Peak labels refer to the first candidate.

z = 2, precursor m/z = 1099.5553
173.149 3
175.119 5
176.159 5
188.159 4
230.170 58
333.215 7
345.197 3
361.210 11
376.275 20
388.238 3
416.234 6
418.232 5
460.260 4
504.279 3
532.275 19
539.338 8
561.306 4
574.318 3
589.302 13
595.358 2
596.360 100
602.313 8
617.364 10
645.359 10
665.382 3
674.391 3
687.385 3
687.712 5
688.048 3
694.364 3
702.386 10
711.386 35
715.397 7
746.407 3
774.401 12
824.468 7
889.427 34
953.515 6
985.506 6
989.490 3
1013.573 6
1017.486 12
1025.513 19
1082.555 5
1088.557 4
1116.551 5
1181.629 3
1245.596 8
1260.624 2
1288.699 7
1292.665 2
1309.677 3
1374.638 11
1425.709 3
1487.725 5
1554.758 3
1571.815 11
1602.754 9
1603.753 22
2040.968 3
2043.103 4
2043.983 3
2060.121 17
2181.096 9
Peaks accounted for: 376.275 y1+, 539.338 y2+, 596.360 y3+, 711.386 y4+, 824.468 y5+, 953.515 y6+, 1082.555 y7+, 1181.629 y8+, 1309.677 y9+, 361.210 b1+, 418.232 b2+, 532.275 b3+, 645.359 b4+, 774.401 b5+, 889.427 b6+, 1017.486 b7+, 1116.551 b8+, 1245.596 b9+, 1374.638 b10+, 1487.725 b11+, 1602.754 b12+, 694.364 y4-NH3+, 1292.665 y9-NH3+, 333.215 a1+, 504.279 a3+, 617.364 a4+, 746.407 a5+, 989.490 a7+, 1088.557 a8+, 230.170 tag ion
Putative peptide: [TMT6plex]-MGNIEDQVEEIN[Deamidated]GYK[TMT6plex] 99%
Modifications: a TMT 6/10/11-plex tag on the N-terminus, deamidation on N12 and a TMT 6/10/11-plex tag on K15
Formula: C89[13C]8H154N20[15N]2O33S
Calculated mass: 2197.0978 Da
Cleavages seen: 14 of 14
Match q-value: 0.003
Taxon: Staphylococcus aureus
Neutral mass: 2197.096 Da

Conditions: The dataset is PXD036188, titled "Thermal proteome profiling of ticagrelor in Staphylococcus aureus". In terms of species, the sample is from Staphylococcus aureus. Sample details: tmt mix: ticagrelor doses and temperatures (2D thermal proteome profiling). Protease: trypsin. Spectrometer: Q Exactive.